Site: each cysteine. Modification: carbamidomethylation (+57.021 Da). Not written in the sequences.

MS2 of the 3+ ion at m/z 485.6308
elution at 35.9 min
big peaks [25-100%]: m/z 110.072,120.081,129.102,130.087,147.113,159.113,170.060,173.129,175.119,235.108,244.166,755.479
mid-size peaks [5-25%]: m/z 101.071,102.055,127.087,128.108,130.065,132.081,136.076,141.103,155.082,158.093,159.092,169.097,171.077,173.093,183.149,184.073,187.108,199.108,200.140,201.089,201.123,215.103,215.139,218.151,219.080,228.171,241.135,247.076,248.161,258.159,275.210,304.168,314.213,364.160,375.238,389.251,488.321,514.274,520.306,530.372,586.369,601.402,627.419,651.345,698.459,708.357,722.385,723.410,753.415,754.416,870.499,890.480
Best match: VKFPINEPAIAKK, 50%; VKFPINEPALAKK, 50%
Mass alone cannot separate the I and L versions.
Fragment matches (best match): 102.055 [imm E]; 120.081 [imm F]; 129.102 [y1-H2O]; 130.087 [y1-NH3]; 147.113 [y1]; 228.171 [b2]; 275.210 [y2]; 314.213 [y6++]; 375.238 [b3]; 530.372 [y5]; 627.419 [y6]; 870.499 [y8]

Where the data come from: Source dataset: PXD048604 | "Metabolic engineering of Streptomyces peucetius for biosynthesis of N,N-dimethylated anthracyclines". This sample is of Streptomyces peucetius subsp. caesius origin. Protein digestion was performed with trypsin. Mass spectrometer Q Exactive HF, fragmentation HCD.